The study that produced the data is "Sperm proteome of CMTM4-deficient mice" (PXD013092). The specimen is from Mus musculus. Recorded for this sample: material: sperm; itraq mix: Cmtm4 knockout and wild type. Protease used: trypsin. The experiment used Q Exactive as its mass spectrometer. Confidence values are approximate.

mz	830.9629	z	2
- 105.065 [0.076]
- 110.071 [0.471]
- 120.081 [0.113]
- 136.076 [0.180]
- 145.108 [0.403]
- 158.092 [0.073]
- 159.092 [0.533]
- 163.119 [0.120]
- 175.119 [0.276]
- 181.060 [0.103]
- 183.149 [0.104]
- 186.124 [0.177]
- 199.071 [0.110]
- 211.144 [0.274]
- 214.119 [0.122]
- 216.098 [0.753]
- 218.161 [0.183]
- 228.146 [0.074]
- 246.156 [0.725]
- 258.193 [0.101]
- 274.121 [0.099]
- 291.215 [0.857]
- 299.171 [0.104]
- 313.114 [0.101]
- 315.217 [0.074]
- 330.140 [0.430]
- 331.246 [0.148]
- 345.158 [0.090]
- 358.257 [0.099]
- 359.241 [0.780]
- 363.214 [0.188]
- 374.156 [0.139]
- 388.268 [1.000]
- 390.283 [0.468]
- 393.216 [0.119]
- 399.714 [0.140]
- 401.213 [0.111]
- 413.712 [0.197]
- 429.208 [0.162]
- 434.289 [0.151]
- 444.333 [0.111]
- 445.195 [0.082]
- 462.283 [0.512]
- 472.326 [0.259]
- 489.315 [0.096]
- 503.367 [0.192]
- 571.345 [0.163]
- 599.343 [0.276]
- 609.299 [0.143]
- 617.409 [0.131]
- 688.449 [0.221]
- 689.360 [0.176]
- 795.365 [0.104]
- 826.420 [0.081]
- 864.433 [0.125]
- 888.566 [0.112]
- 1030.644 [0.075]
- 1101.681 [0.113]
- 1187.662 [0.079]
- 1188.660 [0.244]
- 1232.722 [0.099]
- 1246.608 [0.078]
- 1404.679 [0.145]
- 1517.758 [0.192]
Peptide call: SQNVMAAASIANIVK[+144.1021]
Probability correct: 0.99
Calculated mass: 1659.9100 Da | Precursor error: +0.8 ppm | Cleavages seen: 11 of 14 | Source protein: T-complex protein 1 subunit alpha (Tcp1, P11983) | Species: Mus musculus | Neutral mass: 1659.911 Da | Order taken from the database: S1-Q2, S9-I10
Fragment assignments: 291.215 [y1], 390.283 [y2], 503.367 [y3], 617.409 [y4], 688.449 [y5], 888.566 [y7], 1030.644 [y9], 1101.681 [y10], 1232.722 [y11], 216.098 [b2], 330.140 [b3], 429.208 [b4], 199.071 [b2-NH3], 313.114 [b3-NH3], 401.213 [a4], 214.119 [internal AAA], 274.121 [internal MAA], 299.171 [internal IAN], 345.158 [internal NVM], 145.108 [tag ion]